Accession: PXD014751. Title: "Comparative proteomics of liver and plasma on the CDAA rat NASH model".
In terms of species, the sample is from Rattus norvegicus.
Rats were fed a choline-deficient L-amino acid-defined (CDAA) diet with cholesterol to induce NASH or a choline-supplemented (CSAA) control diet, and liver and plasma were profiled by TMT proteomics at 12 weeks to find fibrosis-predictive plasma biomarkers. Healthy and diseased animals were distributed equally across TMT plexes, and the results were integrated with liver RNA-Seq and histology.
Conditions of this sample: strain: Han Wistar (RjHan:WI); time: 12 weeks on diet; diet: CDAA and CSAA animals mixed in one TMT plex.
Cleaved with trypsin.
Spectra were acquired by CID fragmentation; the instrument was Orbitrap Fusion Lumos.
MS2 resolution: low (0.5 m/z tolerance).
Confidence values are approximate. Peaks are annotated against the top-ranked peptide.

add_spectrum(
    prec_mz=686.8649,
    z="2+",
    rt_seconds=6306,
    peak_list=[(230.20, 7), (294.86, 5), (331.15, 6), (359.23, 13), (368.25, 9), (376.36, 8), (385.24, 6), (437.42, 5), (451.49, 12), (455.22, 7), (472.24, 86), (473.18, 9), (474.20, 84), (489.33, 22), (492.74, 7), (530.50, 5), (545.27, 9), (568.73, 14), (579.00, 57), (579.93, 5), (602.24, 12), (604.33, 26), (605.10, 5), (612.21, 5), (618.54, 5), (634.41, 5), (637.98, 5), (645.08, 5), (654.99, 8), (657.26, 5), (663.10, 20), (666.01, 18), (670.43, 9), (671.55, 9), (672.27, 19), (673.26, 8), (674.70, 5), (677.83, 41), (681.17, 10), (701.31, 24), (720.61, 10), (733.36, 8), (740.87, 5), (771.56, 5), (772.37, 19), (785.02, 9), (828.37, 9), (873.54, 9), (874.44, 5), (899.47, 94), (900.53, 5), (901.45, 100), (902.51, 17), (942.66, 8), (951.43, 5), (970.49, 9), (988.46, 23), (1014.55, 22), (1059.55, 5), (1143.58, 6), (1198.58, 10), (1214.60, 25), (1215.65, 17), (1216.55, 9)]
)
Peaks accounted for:
385.24	y3 +PLR
472.24	y4 +S
672.27	y6 +AE
771.56	y7 +V
828.37	y8 +G
899.47	y9 +A
1014.55	y10 +D
359.23	b1 +(+229.16)-E
474.20	b2 +D
545.27	b3 +A
602.24	b4 +G
701.31	b5 +V
772.37	b6 +A
901.45	b7 +E
988.46	b8 +S
1198.58	b10 +PL
368.25	y3-NH3
455.22	y4-NH3
970.49	b8-H2O
331.15	a1
677.83	parent-H2O²⁺
473.18	y4 isotope
673.26	y6 isotope
900.53	y9 isotope
902.51	b7 isotope
First choice: (+229.16)-EDAGVAESPLR
Estimated confidence: 0.99
Theoretical neutral mass: 1371.7197 Da
Error: -3.2 ppm
Backbone bonds with an ion: 9 of 10
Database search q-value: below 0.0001
Precursor neutral mass: 1371.715 Da
Order not shown by the fragments: P9-L10